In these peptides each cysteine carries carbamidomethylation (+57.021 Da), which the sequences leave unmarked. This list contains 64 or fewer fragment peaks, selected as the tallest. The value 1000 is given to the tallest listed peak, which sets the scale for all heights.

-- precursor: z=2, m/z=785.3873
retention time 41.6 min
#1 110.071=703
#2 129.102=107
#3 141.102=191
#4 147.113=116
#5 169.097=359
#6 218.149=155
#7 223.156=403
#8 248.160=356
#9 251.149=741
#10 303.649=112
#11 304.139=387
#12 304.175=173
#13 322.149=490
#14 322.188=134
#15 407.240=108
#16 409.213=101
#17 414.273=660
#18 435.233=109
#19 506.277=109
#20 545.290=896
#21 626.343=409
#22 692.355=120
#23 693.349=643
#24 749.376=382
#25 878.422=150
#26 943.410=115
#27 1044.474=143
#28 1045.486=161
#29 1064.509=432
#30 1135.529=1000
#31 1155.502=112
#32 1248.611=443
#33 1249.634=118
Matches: {"SPHLAWEGFPAETK": 0.99}
Monoisotopic mass: 1568.7623 Da
Cleavages seen: 10 of 13
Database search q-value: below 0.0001
Protein: Phosphatidylethanolamine-binding protein (RAM_47020, A0A9R0P7W6)
Position in protein: 47-60
Protein's organism: Amycolatopsis mediterranei
Neutral mass: 1568.760 Da
Stretches of unproven order: S1-P2, P10-E12
Assignments:
H immonium 110.071
y1-H2O 129.102
internal PA-CO 141.102
y1 147.113
internal PA 169.097
internal HL-CO 223.156
y2 248.160
internal HL 251.149
b3-H2O 304.139
b3 322.149
internal HLA 322.188
a4 407.240
b4 435.233
b5 506.277
y5 545.290
b6 692.355
y12++ 693.349
y7 749.376
b8 878.422
y9 1064.509
y10 1135.529
y11 1248.611

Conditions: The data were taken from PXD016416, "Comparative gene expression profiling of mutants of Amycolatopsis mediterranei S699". This sample is of Amycolatopsis mediterranei S699 origin. Conditions of this sample: material: cells. Proteolysis: trypsin. Mass spectrometer: Q Exactive.